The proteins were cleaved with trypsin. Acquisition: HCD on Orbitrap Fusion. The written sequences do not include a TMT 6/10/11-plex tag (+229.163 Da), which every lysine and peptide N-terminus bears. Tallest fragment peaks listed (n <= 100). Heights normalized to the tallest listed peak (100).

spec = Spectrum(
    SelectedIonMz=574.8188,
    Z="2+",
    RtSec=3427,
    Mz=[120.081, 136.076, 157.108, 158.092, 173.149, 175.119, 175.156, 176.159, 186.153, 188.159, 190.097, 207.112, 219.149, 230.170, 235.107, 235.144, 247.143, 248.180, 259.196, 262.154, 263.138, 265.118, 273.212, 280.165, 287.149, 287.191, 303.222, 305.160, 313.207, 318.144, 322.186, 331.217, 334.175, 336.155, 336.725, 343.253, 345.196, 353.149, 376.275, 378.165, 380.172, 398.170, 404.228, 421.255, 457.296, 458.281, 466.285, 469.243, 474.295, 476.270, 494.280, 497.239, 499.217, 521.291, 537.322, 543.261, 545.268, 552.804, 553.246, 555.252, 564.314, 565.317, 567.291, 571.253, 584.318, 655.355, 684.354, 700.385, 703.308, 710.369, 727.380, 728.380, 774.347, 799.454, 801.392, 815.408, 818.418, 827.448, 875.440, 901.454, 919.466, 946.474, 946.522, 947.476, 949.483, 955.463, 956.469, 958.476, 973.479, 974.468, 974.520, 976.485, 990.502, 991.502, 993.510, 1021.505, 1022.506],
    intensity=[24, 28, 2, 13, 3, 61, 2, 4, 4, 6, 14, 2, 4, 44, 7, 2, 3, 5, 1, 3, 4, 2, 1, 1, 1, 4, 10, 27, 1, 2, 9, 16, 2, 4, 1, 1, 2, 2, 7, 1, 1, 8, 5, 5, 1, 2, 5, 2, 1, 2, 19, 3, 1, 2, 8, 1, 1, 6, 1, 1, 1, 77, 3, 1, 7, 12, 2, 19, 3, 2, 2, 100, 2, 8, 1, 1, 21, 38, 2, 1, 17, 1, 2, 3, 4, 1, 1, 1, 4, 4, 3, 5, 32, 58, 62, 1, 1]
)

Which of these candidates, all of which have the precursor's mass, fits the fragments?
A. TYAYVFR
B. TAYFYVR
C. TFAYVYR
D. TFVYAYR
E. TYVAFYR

Best fit: A
Looking at matched b and y ions, we get 12 for A, 7 for B, 4 for C, 4 for D and 6 for E.

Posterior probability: 99%
Peak labels: y1 175.119, y2 322.186, y3 421.255, y4 584.318, y5 655.355, y6 818.418, b1 331.217, b2 494.280, b3 565.317, b4 728.380, b5 827.448, b6 974.520, y1-18 157.108, y1-17 158.092, y2-17 305.160, y3-17 404.228, y4-17 567.291, y6-17 801.392, b2-18 476.270, b4-18 710.369, a1 303.222, a2 466.285, a3 537.322, a4 700.385, a5 799.454, a6 946.522, internal YA-28 207.112, internal VF-28 219.149, internal YA 235.107, internal YV-28 235.144, internal VF 247.143, internal YV 263.138, internal AYV 334.175, internal YAY 398.170, internal YAYV 497.239, F immonium 120.081, Y immonium 136.076, whole tag 230.170